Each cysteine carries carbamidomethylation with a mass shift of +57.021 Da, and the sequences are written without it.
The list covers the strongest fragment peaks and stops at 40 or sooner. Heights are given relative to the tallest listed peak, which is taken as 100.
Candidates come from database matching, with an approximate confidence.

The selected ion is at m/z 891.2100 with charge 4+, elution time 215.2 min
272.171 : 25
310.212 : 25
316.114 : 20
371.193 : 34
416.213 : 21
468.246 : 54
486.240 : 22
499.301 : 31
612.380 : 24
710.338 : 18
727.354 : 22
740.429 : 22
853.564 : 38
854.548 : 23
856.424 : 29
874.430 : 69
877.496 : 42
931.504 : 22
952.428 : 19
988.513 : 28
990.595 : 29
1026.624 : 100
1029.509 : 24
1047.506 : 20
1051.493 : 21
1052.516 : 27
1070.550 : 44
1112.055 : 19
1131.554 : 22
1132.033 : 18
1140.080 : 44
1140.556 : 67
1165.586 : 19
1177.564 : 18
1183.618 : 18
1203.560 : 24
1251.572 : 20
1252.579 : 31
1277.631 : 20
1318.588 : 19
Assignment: QLSPTEAFPVLVGDMDNSGSLNAQVIHQLGPGLR as its M+1 isotope [0.30]; else QLSPTEAFPVLVGDMDN(deam)SGSLNAQVIHQLGPGLR [0.20]; else QLSPTEAFPVLVGDMDNSGSLN(deam)AQVIHQLGPGLR [0.20]; else QLSPTEAFPVLVGDMDNSGSLNAQ(deam)VIHQLGPGLR [0.20]
Precursor neutral mass: 3560.811 Da (M+1 peak)
Fragment assignments (best match): [(499.301, "y5"), (612.380, "y6 +L"), (740.429, "y7 +Q"), (877.496, "y8 +H"), (990.595, "y9 +I"), (988.513, "y19(2+)"), (1140.080, "y22(2+) +GDM"), (727.354, "b7"), (874.430, "b8 +F"), (1070.550, "b10 +PV"), (1183.618, "b11 +L"), (1131.554, "y22-17(2+)"), (710.338, "b7-17"), (856.424, "b8-18"), (310.212, "internal PVL")]

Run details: Species sampled: Homo sapiens. Sample details: strain: OVISE; material: cultured cells; genotype: ARID1A mutant with tet-inducible wild-type ARID1A; treatment: vehicle (DMSO); time: 96 h; medium: RPMI 1640 with 10% fetal calf serum. Proteins were subjected to digestion with trypsin. The fragmentation method was HCD.